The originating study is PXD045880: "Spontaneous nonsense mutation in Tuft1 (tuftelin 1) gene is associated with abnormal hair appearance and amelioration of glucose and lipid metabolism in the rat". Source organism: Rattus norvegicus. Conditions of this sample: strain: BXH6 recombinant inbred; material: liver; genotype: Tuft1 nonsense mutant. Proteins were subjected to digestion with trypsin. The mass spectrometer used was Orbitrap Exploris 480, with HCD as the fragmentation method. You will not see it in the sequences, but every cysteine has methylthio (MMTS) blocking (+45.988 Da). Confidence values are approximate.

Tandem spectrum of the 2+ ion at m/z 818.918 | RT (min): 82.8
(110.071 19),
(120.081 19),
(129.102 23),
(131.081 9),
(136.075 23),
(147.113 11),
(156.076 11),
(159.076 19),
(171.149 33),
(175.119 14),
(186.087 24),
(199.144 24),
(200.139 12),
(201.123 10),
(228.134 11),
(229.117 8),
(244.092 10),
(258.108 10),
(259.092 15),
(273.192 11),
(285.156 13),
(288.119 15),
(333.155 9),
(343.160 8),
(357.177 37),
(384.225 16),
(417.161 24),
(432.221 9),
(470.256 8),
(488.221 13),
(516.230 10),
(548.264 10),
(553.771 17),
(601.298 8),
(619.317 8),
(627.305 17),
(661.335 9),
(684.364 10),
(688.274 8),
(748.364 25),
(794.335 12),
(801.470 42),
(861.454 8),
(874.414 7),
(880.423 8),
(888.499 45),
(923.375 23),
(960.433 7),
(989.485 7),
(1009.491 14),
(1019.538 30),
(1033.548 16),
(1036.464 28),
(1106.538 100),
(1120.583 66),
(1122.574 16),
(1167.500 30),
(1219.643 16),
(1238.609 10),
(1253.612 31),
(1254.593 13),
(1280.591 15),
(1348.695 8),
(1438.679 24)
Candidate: SAEEVTMSPAITIMR via the M+1 peak - very likely
Monoisotopic mass: 1634.8008 Da
Explained intensity: 26%
Bonds covered: 8 of 14
Residues whose order the peaks leave open: S1-A2, P9-M14
Annotation: 131.081 a2; 159.076 b2; 175.119 y1; 288.119 b3; 417.161 b4; 516.230 b5; 801.470 y7; 888.499 y8; 1019.538 y9; 1120.583 y10; 1219.643 y11; 1348.695 y12